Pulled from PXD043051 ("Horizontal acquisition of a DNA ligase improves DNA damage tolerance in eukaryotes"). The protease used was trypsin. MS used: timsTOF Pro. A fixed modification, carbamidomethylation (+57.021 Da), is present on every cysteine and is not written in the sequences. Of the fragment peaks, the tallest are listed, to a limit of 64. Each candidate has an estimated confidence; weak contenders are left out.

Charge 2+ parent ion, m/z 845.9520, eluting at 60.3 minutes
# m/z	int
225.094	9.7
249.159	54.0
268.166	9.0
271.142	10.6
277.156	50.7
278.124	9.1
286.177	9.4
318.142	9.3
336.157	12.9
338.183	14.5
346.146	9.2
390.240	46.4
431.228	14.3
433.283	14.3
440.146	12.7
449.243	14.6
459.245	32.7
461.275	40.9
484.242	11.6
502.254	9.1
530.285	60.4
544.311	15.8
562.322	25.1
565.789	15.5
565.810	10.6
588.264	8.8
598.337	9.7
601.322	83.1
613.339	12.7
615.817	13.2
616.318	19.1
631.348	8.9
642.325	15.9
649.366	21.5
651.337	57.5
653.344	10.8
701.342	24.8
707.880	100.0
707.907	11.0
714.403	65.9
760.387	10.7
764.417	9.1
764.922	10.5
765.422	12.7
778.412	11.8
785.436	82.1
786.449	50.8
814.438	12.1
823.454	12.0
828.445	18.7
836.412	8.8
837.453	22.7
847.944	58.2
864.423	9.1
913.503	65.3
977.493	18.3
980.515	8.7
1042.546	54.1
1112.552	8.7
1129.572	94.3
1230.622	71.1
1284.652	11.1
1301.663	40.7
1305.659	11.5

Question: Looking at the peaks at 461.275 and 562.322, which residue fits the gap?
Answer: The difference is 101.047, which corresponds to threonine (T), residue mass 101.048.

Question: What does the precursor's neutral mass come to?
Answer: 1689.889 Da, where the mass equals 2 times (m/z − 1.00728).

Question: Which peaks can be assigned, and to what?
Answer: 249.159 a_2 | 268.166 int IAT-H2O | 277.156 b_2 | 286.177 int IAT | 390.240 b_3 | 433.283 a_4 | 459.245 y_3 | 461.275 b_4 | 530.285 y_4 | 544.311 b_5-H2O | 562.322 b_5 | 601.322 y_5 | 615.817 y_11++ | 616.318 y_11++ M+1 | 631.348 b_6-H2O | 642.325 y_12-H2O++ | 649.366 b_6 | 651.337 y_12++ | 707.880 y_13++ | 714.403 y_6 | 760.387 b_7-H2O | 764.417 y_14++ | 764.922 y_14++ M+1 | 765.422 y_14++ M+2 | 778.412 b_7 | 785.436 y_7 | 913.503 y_8 | 977.493 b_9 | 1042.546 y_9 | 1112.552 y_10-NH3 | 1129.572 y_10 | 1230.622 y_11 | 1284.652 y_12-NH3 | 1301.663 y_12

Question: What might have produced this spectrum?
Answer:
1. YLIATSEQAIAAFHR (secure, 99%)

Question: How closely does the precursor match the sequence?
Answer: Computed m/z 845.9492, giving +3.3 ppm error.

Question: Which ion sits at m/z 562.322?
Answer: The signal at m/z 562.322 is annotated b_5: the first 5 residues (YLIAT), charge 1+.

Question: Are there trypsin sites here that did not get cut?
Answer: Zero missed sites.

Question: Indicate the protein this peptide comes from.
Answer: serine--tRNA ligase (EDS130_LOCUS10257, A0A814GAL6, Adineta ricciae), residues 266 to 280 (not unique: other genes encoding it, 4).